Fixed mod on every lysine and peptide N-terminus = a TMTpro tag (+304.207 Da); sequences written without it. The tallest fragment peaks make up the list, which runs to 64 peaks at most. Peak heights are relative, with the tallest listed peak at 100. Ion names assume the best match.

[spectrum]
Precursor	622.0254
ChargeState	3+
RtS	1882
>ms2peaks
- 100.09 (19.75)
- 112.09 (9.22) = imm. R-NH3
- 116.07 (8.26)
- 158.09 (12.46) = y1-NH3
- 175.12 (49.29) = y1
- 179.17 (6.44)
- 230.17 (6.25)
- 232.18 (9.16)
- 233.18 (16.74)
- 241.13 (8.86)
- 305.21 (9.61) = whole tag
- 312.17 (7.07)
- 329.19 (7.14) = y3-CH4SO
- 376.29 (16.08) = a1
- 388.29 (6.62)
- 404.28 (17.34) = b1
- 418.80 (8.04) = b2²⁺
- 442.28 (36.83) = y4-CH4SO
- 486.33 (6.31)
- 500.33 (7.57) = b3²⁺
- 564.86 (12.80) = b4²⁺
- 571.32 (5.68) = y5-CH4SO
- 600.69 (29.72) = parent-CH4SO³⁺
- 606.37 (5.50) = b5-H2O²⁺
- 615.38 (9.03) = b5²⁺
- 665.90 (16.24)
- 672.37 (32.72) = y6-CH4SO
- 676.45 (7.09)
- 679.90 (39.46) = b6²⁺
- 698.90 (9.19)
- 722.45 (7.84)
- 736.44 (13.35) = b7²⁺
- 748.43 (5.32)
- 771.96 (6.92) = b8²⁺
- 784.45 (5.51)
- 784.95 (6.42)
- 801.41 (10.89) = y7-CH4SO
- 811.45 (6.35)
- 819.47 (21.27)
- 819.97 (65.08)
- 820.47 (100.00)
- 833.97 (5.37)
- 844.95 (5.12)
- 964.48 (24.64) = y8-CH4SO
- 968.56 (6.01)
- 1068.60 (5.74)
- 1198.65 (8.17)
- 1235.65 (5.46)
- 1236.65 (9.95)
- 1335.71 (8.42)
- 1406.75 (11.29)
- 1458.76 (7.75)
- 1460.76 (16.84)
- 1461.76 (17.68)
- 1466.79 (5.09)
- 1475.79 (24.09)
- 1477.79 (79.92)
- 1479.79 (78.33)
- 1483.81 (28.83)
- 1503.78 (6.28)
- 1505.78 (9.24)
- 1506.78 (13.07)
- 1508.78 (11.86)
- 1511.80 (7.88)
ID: VKYETELAM(+15.99)R [almost certain]
Modifications: oxidation on M9
Formula: C70[13C]14H140N16[15N]4O24S
Intensity explained: 34%
Protein match: Keratin, type I cytoskeletal 18 (Krt18, P05784)
Organism: Mus musculus
Observed mass: 1863.054 Da
Order not shown by the fragments: none

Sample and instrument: Source species: Mus musculus. The study examines how protein solubility changes in mouse liver with age, profiling soluble and insoluble (insolubilome) protein fractions. Liver tissue fractions from mice of different ages were TMT 18-plex labelled, pooled and fractionated, so each run holds all conditions. Recorded for this sample: run type: fraction series; material: liver; fraction: 48. Digestion: trypsin. Instrument and fragmentation method: Orbitrap Exploris 480, HCD.